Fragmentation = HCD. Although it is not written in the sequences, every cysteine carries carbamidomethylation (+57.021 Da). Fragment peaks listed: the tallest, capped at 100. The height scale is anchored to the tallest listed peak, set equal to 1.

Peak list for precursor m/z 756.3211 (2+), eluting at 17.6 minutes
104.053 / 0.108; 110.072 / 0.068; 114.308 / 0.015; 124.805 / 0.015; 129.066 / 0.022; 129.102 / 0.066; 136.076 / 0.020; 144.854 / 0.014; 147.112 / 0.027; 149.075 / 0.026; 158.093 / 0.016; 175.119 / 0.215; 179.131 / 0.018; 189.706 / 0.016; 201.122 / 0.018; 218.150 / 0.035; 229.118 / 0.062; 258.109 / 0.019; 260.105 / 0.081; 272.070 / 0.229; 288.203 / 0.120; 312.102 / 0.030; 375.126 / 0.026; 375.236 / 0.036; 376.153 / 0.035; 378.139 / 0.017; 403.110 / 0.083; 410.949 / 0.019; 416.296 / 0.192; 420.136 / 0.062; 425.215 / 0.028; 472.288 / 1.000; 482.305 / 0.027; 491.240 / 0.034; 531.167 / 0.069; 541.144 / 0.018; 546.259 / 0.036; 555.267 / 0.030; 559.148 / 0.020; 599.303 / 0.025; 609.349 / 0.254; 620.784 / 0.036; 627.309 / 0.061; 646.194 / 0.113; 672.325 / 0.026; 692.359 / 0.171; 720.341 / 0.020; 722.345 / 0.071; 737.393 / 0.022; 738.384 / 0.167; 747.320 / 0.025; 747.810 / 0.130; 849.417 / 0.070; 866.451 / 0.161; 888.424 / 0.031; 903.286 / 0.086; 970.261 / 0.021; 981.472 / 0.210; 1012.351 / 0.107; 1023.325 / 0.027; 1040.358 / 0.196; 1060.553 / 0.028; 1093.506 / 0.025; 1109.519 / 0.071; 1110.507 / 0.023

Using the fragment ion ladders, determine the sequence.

The precursor appears at m/z 756.3211 with charge 2+; its neutral mass is 1510.628 Da.

y ions: C-terminus first, starting mass water plus a proton (19.018):
y1 175.119: +156.101 = R
y2 288.203: +113.084 = L/I
y3 375.236: +87.033 = S
y4 472.288: +97.052 = P
y5 609.349: +137.061 = H
y6 738.384: +129.035 = E
y7 866.451: +128.067 = Q
y8 981.472: +115.021 = D
y9 1109.519: +128.047 = Q
What is left from the last y ion to MH+: 402.12 = a gap of unknown composition

b ions in order from the N-terminus, measured from a proton (1.007):
b? 272.070: +271.063 = a gap of unknown composition
b? 403.110: +131.040 = M
b? 531.167: +128.057 = Q
b? 646.194: +115.027 = D
b? 903.286: +257.092 = a gap that fits C(+57.02) + P, or E + Q (order open)
b? 1040.358: +137.072 = H

So far the sequence reads [gap 271.063]MQDQEHPSLR, with masses in place of the unread parts. I and L are not distinguished.

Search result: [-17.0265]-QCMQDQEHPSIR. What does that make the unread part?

The gap of 271.063 is [-17.0265]-QC[+57.0215], calculated 271.063.
The peptide's calculated mass is 1510.629 Da.

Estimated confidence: almost certain, 99%
Annotated peaks: 104.053 = immonium M; 110.072 = immonium H; 158.093 = y1-NH3; 175.119 = y1; 201.122 = int(SI); 258.109 = int(QE); 260.105 = int(MQ); 272.070 = b2; 288.203 = y2; 375.236 = y3; 403.110 = b3; 420.136 = int(CMQ); 425.215 = y7-NH3++; 472.288 = y4; 491.240 = y8++; 531.167 = b4; 546.259 = y9-H2O++; 555.267 = y9++; 609.349 = y5; 620.784 = y10++; 646.194 = b5; 738.384 = y6; 747.320 = p-H2O++; 747.810 = p-NH3++; 849.417 = y7-NH3; 866.451 = y7; 903.286 = b7; 981.472 = y8; 1023.325 = b8-NH3; 1040.358 = b8; 1109.519 = y9